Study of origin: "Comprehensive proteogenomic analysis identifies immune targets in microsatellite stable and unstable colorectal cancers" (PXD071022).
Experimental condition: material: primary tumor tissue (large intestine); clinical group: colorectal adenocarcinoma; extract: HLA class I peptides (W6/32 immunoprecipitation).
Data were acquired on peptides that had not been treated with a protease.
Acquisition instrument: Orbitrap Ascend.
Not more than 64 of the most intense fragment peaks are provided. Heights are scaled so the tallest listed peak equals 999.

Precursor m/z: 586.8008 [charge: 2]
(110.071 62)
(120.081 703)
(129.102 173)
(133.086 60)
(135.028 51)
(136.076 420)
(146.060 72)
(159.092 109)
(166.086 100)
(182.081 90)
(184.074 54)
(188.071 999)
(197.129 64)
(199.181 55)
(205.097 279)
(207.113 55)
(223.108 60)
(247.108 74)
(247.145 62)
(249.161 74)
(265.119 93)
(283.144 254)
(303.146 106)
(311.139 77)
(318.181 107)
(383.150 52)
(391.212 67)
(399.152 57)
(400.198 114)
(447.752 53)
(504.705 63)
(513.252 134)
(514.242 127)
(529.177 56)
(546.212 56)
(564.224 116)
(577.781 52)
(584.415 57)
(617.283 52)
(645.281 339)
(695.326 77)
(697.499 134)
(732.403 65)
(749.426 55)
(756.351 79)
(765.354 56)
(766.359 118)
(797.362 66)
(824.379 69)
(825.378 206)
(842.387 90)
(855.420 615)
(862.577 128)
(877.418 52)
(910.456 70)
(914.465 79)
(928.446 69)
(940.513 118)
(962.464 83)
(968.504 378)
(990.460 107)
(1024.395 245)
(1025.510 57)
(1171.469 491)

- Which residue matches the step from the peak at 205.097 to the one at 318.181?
  The residue matching the gap of 113.084 is leucine or isoleucine (L/I), residue mass 113.084.

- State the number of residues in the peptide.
  A total of 9 residues.

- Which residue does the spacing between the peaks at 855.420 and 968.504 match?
  A difference of 113.084 is observed; it matches leucine or isoleucine (L/I), residue mass 113.084.

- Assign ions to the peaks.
  205.10: y1
318.18: y2
910.46: y7
400.20: b3
514.24: b4
645.28: b5
855.42: b7
968.50: b8
617.28: a5
940.51: a8
383.15: internal HNM
546.21: internal YHNM
110.07: imm. H
136.08: imm. Y
159.09: imm. W

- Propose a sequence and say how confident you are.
  - VYHNMPLIW 99%

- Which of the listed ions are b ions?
  b3, b4, b5, b7 and b8.